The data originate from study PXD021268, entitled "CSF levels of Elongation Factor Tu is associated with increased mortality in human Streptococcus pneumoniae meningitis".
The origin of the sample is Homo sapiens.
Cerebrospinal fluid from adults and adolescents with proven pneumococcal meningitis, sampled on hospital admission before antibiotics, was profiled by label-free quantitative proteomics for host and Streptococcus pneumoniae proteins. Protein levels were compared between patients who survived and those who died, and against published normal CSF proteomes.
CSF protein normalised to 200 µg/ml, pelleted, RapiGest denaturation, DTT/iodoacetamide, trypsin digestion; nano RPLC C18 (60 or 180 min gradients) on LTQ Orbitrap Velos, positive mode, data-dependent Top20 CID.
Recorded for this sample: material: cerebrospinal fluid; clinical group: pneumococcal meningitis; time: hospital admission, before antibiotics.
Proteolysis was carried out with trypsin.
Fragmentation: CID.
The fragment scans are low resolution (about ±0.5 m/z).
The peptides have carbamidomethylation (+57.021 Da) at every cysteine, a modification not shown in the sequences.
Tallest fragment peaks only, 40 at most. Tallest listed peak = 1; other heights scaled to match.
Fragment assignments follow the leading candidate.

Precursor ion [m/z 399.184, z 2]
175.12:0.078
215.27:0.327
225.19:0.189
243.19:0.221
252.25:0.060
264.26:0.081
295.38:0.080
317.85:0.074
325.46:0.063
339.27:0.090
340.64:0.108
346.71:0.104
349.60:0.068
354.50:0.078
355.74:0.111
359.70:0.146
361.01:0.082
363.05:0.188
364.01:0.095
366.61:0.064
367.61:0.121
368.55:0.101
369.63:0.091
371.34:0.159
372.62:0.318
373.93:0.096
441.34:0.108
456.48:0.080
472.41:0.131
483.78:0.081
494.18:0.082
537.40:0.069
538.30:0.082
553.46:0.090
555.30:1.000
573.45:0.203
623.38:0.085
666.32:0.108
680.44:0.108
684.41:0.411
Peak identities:
* 175.12 = y2
* 441.34 = y4
* 555.30 = y5
* 684.41 = y6
* 243.19 = b2
* 494.18 = b4
* 623.38 = b5
* 680.44 = b6
* 537.40 = y5-H2O
* 538.30 = y5-NH3
* 225.19 = b2-H2O
* 339.27 = b3-H2O
* 215.27 = a2
Proposed peptides: {"IENHEGV": "99%"}
PTMs: none; Calculated mass: 796.3715 Da; Matched intensity: 49%; Cleavages seen: 6 of 6; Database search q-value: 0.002; Precursor neutral mass: 796.353 Da